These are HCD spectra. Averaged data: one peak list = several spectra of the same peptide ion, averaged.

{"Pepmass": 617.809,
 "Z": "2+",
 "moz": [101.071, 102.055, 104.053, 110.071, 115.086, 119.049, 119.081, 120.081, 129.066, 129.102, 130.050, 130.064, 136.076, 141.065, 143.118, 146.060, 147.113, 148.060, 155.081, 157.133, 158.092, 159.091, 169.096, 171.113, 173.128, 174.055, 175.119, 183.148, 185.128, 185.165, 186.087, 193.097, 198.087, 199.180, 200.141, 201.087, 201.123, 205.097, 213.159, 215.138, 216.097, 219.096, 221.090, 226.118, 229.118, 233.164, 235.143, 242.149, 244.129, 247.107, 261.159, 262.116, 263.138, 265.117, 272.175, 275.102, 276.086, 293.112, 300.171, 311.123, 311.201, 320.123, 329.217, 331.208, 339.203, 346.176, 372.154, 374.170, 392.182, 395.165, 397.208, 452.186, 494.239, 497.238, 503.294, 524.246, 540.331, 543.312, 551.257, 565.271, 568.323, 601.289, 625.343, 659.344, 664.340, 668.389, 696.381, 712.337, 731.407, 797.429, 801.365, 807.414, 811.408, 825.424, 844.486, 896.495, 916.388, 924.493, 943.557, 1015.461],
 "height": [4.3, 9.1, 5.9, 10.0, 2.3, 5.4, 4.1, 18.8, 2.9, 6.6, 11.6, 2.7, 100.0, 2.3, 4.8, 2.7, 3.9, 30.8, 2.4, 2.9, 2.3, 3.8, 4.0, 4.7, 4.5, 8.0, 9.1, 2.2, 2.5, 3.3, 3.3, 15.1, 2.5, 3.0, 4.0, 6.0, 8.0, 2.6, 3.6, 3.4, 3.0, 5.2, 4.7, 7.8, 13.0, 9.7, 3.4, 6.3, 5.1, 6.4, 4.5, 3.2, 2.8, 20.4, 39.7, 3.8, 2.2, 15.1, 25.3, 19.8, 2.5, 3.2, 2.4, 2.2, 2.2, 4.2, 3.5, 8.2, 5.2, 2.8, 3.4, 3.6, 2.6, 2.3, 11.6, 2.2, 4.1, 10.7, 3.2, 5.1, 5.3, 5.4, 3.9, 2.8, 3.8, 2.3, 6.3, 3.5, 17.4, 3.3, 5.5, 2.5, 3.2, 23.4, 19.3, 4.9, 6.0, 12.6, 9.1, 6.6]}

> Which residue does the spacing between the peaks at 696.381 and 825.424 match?
gap=129.043; residue=glutamate (E); residue mass=129.043

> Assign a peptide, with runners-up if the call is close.
LFLGHGAEVYE
Chance of being right: 99%

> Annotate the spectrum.
- 136.076: immonium Y
- 148.060: y(1)
- 825.424: b(8)
- 311.123: y(2)
- 120.081: immonium F
- 293.112: y(2)-H2O
- 924.493: b(9)
- 130.050: y(1)-H2O
- 110.071: immonium H
- 233.164: a(2)
- 102.055: immonium E
- 696.381: b(7)
- 568.323: b(5)
- 392.182: y(3)-H2O
- 896.495: a(9)
- 261.159: b(2)
- 540.331: a(5)
- 625.343: b(6)
- 797.429: a(8)
- 395.165: int HGAE
- 807.414: b(8)-H2O
- 668.389: a(7)

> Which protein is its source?
Large ribosomal subunit assembly factor BipA (bipA, P0DTT0), residues 510 to 520.